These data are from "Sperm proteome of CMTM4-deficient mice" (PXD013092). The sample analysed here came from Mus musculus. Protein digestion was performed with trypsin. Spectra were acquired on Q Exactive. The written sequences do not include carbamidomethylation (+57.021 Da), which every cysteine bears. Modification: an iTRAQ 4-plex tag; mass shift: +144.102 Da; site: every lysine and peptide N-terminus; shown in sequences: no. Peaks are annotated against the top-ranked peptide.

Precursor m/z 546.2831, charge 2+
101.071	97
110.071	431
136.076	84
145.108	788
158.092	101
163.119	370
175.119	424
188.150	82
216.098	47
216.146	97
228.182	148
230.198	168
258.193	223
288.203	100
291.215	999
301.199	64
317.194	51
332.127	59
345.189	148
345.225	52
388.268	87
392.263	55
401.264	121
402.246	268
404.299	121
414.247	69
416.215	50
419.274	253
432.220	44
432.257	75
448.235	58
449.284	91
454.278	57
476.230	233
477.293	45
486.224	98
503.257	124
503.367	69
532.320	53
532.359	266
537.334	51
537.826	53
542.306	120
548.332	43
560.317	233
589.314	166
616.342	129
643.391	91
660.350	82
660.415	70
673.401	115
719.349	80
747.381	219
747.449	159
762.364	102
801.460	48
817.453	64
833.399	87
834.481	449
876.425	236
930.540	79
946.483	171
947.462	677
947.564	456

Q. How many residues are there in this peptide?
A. Length: 8 residues.

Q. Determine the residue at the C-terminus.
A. Arginine, i.e. R.

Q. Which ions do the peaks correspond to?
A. 175.119: y1 +R; 432.220: y3 +QE; 503.257: y4 +A; 616.342: y5 +L; 747.381: y6 +M; 876.425: y7 +E; 216.146: b1 +A; 345.189: b2 +E; 476.230: b3 +M; 589.314: b4 +L; 660.350: b5 +A; 158.092: y1-NH3; 188.150: a1; 317.194: a2; 448.235: a3; 101.071: immonium Q; 145.108: intact tag

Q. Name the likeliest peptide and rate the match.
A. AEMLAQER (confidence 99%)